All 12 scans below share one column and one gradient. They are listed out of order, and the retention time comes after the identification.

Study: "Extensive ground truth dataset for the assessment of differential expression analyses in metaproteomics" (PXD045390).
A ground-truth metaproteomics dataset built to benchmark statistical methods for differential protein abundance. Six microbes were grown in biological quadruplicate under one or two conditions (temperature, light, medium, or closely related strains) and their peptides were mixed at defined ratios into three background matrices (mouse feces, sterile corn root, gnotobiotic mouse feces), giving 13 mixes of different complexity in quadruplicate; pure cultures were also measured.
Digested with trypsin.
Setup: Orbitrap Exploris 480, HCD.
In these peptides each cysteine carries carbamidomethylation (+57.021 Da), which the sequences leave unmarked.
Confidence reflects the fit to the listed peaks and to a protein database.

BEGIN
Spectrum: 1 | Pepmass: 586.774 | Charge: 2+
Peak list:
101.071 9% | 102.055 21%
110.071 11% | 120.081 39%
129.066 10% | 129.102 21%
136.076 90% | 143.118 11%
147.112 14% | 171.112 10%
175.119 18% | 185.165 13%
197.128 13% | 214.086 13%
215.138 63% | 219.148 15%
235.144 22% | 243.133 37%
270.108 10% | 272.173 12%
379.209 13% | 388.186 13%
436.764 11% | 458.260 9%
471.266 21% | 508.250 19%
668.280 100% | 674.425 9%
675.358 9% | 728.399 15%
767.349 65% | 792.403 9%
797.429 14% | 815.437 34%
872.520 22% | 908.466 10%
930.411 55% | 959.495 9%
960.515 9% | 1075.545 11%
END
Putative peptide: ELYVCEFGR, near certain, 99%
Peak identities:
102.06 → a1
120.08 → imm F
136.08 → imm Y
175.12 → y1
215.14 → a2
243.13 → b2
379.21 → y3
388.19 → b3-H2O
508.25 → y4
668.28 → y5
767.35 → y6
930.41 → y7
Recorded at 79.6 min

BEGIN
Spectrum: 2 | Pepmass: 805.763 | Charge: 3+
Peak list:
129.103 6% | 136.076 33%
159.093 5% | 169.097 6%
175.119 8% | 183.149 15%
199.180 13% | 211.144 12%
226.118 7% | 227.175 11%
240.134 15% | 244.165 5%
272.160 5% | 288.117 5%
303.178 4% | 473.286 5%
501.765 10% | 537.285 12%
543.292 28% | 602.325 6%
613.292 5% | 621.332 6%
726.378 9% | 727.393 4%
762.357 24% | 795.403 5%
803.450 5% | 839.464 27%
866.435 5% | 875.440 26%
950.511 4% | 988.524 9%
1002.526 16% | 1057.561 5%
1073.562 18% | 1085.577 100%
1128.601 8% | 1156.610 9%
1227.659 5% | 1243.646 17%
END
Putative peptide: IIAQGQDIYAVSAPIICEAVQR, near certain, 99%
Peak identities:
136.08 → imm Y
169.10 → int(AP)
175.12 → y1
183.15 → int(PI-CO)
199.18 → a2
211.14 → int(PI)
227.18 → b2
303.18 → y2
473.29 → y4
543.29 → y9++
602.33 → y5
726.38 → b7
762.36 → y6
839.46 → b8
875.44 → y7
988.52 → y8
1002.53 → b9
1073.56 → b10
1085.58 → y9
1156.61 → y10
1243.65 → y11
Recorded at 117.0 min

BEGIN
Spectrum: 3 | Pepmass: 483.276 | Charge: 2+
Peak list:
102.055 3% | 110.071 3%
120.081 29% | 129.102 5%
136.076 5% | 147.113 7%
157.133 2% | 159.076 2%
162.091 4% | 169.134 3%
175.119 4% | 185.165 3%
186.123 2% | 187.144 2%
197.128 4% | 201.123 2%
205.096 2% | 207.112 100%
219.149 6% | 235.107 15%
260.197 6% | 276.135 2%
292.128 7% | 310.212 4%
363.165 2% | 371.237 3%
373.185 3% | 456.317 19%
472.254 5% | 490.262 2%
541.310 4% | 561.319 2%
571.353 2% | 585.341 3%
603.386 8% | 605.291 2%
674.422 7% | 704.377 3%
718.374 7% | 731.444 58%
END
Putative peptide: SFGAFPVIK, near certain, 99%
Peak identities:
120.08 → imm F
129.10 → y1-H2O
147.11 → y1
169.13 → int(PV-CO)
197.13 → int(PV)
205.10 → int(FG)
207.11 → a2
235.11 → b2
260.20 → y2
276.14 → int(FGA)
292.13 → b3
310.21 → int(PVI)
363.17 → b4
373.19 → int(GAFP)
456.32 → y4
603.39 → y5
674.42 → y6
731.44 → y7
Recorded at 89.3 min

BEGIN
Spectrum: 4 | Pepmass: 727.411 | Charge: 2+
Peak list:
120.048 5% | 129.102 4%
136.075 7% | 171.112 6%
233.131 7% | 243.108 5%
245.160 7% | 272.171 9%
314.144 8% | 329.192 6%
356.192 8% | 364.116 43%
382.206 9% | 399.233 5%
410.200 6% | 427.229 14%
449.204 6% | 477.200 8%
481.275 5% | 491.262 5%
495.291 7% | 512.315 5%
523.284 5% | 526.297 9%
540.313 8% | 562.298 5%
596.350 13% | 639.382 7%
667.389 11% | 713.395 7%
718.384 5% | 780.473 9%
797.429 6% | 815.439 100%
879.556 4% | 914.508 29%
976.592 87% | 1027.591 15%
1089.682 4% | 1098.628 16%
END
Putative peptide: LGGQALVPGVAGTWK, near certain, 99%
Peak identities:
129.10 → y1-H2O
171.11 → b2
243.11 → int(GGQ)
314.14 → int(GGQA)
356.19 → b4
382.21 → int(PGVAG)
399.23 → a5
410.20 → b5-NH3
427.23 → b5
491.26 → y4
512.32 → a6
523.28 → b6-NH3
540.31 → b6
562.30 → y5
639.38 → b7
718.38 → y7
797.43 → y8-H2O
815.44 → y8
914.51 → y9
1027.59 → y10
1098.63 → y11
Probably co-isolated: SEM(ox)IPVIAPVAPGR (2+, m/z 726.90): y3 329.19, b3 364.12, b4 477.20, y6 596.35, y7 667.39, y8 780.47, y10 976.59, y11 1089.68
Recorded at 93.1 min

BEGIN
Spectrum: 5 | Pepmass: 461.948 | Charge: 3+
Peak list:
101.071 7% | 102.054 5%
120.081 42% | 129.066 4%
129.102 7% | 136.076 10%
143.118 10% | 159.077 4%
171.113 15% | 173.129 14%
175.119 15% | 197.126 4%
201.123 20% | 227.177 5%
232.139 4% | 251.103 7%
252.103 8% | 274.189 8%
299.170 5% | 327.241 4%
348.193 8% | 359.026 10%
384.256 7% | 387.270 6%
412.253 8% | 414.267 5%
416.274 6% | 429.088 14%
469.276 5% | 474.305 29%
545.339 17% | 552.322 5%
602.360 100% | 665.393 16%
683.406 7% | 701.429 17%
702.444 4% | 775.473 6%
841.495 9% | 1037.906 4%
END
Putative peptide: IGIAGLGTVGASLVR, near certain, 99%
Peak identities:
101.07 → int(AG-CO)
129.07 → int(AG)
143.12 → a2
159.08 → int(GT)
171.11 → b2
173.13 → int(TV-CO)
175.12 → y1
201.12 → int(TV)
274.19 → y2
299.17 → int(GIAG)
387.27 → y3
412.25 → b5
474.31 → y4
545.34 → y5
602.36 → y6
665.39 → b8-H2O
683.41 → b8
701.43 → y7
841.50 → y9-H2O
Recorded at 107.5 min

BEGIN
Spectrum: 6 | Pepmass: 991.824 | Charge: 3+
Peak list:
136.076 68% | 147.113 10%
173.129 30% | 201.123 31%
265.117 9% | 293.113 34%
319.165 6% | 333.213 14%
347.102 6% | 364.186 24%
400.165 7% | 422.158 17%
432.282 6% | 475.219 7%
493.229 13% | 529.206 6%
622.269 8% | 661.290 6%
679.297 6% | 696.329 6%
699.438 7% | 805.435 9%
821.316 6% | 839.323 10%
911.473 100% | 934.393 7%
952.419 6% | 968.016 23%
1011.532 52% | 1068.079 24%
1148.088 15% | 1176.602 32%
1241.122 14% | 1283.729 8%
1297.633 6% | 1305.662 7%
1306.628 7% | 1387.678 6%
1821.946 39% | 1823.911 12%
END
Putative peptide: SLYEEGCLSIPDYYAEVERPAVVSVK, near certain, 99%
Peak identities:
136.08 → imm Y
147.11 → y1
173.13 → a2
201.12 → b2
265.12 → int(YE-CO)
293.11 → int(YE)
333.21 → y3
347.10 → int(EGC)
364.19 → b3
422.16 → int(YEE)
432.28 → y4
475.22 → b4-H2O
493.23 → b4
622.27 → b5
661.29 → b6-H2O
679.30 → b6
699.44 → y7
805.44 → y14++
821.32 → b7-H2O
839.32 → b7
911.47 → y16++
934.39 → b8-H2O
952.42 → b8
968.02 → y17++
1011.53 → y18++
1068.08 → y19++
1148.09 → y20++
1176.60 → y21++
1241.12 → y22++
1283.73 → y12
1821.95 → y16
Recorded at 113.5 min

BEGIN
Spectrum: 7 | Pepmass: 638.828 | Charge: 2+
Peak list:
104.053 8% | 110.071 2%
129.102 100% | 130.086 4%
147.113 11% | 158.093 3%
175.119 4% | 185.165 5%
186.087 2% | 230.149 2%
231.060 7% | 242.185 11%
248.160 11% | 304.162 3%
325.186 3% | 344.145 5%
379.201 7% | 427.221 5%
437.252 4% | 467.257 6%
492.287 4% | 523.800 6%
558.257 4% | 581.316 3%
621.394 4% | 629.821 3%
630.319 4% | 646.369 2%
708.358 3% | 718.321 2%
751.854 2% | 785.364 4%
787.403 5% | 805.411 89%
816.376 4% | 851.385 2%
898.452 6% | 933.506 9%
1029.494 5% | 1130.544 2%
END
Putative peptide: DDLKPSEIMTK, near certain, 99%
Peak identities:
104.05 → imm M
129.10 → y1-H2O
130.09 → y1-NH3
147.11 → y1
230.15 → y2-H2O
231.06 → b2
242.19 → int(LK)
248.16 → y2
344.15 → b3
379.20 → y3
427.22 → int(PSEI)
467.26 → y8++
492.29 → y4
523.80 → y9++
558.26 → int(PSEIM)
581.32 → y10++
629.82 → parent-H2O++
630.32 → parent-NH3++
708.36 → y6
785.36 → b7
787.40 → y7-H2O
805.41 → y7
898.45 → b8
933.51 → y8
1029.49 → b9
1130.54 → b10
Recorded at 59.1 min

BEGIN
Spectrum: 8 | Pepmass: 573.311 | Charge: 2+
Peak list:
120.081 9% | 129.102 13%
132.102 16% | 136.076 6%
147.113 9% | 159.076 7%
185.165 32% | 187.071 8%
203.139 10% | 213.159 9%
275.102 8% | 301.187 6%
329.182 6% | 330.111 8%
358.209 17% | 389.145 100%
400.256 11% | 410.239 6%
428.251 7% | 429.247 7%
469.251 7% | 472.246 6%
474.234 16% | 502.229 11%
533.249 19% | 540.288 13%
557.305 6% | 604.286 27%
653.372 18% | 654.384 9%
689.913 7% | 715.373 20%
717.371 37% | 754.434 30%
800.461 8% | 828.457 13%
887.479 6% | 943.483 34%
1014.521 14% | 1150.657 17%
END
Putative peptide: IRTGETGIDAI, near certain, 99%
Peak identities:
132.10 → y1
203.14 → y2
472.25 → b9++
557.31 → b5
715.37 → b7
800.46 → a8
828.46 → b8
943.48 → b9
1014.52 → b10
Recorded at 66.5 min

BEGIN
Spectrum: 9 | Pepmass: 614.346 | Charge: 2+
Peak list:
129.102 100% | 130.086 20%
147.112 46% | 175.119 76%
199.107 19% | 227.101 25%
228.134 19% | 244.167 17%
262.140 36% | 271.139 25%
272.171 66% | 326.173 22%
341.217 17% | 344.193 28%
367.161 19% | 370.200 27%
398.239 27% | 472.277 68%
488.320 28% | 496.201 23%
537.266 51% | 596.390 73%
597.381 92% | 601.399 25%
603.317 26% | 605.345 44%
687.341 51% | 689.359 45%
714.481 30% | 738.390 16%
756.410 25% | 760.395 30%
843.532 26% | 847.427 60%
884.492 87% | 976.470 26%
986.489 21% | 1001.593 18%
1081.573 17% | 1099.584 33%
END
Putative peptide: KSQPAIMPLDK, very likely, 90%
Peak identities:
129.10 → y1-H2O
130.09 → y1-NH3
147.11 → y1
199.11 → b2-NH3
262.14 → y2
326.17 → int(PLD)
344.19 → b3
472.28 → y4
603.32 → y5
738.39 → b7-H2O
756.41 → b7
884.49 → y8
1081.57 → b10
1099.58 → y10
Probably co-isolated: VGPESAGAYPGPK (2+, m/z 615.31): y2 244.17, y4 398.24, y7 689.36, y8 760.40, y9 847.43, y10 976.47
Recorded at 52.1 min

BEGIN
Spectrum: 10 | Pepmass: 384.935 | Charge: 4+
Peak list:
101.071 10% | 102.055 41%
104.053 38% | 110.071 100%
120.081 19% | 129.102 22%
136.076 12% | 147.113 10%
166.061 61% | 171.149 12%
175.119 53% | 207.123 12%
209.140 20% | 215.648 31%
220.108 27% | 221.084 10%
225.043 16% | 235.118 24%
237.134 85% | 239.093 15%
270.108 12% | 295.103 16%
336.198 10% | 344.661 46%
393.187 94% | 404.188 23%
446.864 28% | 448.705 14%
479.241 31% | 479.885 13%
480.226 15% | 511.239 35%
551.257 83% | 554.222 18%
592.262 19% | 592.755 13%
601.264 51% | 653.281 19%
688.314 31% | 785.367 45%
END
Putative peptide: VVHGTEEPHFNDR, near certain, 99%
Peak identities:
102.06 → imm E
110.07 → imm H
120.08 → imm F
171.15 → a2
175.12 → y1
207.12 → int(PH-CO)
209.14 → int(VH-CO)
235.12 → int(PH)
237.13 → int(VH)
344.66 → y5++
393.19 → y6++
404.19 → y3
446.86 → y11+++
448.71 → y7-H2O++
479.89 → y12+++
551.26 → y4
592.26 → y10-H2O++
592.76 → y10-NH3++
601.26 → y10++
688.31 → y5
785.37 → y6
Recorded at 38.3 min

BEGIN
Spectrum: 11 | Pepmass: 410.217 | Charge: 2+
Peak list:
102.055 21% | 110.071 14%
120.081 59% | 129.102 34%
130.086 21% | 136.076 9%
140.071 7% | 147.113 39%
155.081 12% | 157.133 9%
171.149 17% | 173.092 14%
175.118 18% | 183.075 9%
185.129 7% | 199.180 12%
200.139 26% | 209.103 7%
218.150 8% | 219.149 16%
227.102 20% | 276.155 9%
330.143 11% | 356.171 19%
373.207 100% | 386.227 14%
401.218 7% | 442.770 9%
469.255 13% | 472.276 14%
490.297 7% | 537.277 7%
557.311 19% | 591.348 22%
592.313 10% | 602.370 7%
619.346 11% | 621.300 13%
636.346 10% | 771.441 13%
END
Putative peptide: EAFVPEK, near certain, 99%
Peak identities:
102.06 → a1
120.08 → imm F
129.10 → y1-H2O
130.09 → y1-NH3
147.11 → y1
173.09 → a2
183.08 → b2-H2O
227.10 → int(PE)
276.16 → y2
330.14 → b3-H2O
373.21 → y3
472.28 → y4
619.35 → y5
Recorded at 47.9 min

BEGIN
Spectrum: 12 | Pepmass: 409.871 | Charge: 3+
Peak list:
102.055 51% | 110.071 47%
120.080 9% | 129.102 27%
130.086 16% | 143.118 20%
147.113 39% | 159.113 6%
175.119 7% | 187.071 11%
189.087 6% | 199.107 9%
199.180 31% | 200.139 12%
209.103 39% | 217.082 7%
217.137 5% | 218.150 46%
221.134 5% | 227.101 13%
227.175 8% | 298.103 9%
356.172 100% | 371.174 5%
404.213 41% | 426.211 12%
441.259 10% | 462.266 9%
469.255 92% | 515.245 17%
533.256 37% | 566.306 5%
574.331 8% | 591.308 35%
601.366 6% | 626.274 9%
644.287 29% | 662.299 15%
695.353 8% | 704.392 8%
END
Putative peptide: AHFLPEEGEAK, near certain, 99%
Peak identities:
102.06 → imm E
110.07 → imm H
120.08 → imm F
129.10 → y1-H2O
130.09 → y1-NH3
147.11 → y1
187.07 → int(EG)
199.11 → int(PE-CO)
200.14 → y2-H2O
209.10 → b2
218.15 → y2
227.10 → int(PE)
356.17 → b3
371.17 → y7-H2O++
404.21 → y4
441.26 → a4
469.26 → b4
515.25 → y5-H2O
533.26 → y5
566.31 → b5
644.29 → y6-H2O
662.30 → y6
695.35 → b6
Recorded at 46.9 min